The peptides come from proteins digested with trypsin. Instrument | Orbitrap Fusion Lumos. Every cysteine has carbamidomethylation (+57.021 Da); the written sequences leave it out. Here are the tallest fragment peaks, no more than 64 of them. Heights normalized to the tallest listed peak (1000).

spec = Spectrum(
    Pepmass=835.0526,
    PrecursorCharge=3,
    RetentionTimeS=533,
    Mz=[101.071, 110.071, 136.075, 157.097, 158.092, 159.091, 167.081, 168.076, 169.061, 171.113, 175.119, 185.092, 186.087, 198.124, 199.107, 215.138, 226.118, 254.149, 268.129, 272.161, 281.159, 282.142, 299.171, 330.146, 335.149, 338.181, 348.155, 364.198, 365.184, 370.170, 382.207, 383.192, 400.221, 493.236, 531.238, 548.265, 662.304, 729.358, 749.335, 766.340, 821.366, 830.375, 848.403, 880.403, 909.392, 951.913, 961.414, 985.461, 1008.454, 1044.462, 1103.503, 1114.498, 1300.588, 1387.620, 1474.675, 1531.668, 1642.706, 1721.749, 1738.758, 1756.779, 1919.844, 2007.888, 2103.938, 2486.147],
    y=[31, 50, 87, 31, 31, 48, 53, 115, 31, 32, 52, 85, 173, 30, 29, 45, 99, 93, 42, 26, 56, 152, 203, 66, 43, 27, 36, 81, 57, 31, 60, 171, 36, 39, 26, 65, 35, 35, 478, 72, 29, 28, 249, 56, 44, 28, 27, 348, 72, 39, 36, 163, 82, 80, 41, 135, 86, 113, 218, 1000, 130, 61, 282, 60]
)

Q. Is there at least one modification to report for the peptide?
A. Negative.

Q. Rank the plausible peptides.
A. {"QGITPSYPQGSSWEHVSNNVCR": "firm"}

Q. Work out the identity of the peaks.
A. 101.071 a1, 110.071 Imm-H, 136.075 Imm-Y, 157.097 int PS-CO, 158.092 a2, 159.091 Imm-W, 167.081 int PS-H2O, 168.076 y2++, 169.061 b2-NH3, 171.113 int GI, 175.119 y1, 185.092 int PS, 186.087 b2, 198.124 int PQ-CO, 199.107 int TP, 215.138 int IT, 226.118 int PQ, 254.149 int GIT-H2O, 272.161 int GIT, 281.159 b3-H2O, 282.142 b3-NH3, 299.171 b3, 330.146 int PSY-H2O, 335.149 y2, 348.155 int PSY, 370.170 int PQGS, 382.207 b4-H2O, 383.192 b4-NH3, 400.221 b4, 493.236 y8++, 531.238 y4-NH3, 548.265 y4, 662.304 y5, 729.358 b7-H2O, 749.335 y6, 766.340 y13++, 821.366 y14-H2O++, 830.375 y14++, 848.403 y7, 951.913 y16-NH3++, 985.461 y8, 1114.498 y9, 1300.588 y10, 1387.620 y11, 1531.668 y13, 1642.706 y14-NH3, 1738.758 y15-H2O, 1756.779 y15, 1919.844 y16, 2103.938 y18

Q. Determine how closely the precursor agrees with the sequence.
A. A theoretical m/z of 835.0521 puts the error at +0.5 ppm.

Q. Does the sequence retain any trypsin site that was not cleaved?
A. None were missed.

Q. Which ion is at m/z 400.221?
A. It is b4 at m/z 400.221: the first 4 residues (QGIT), charge 1+.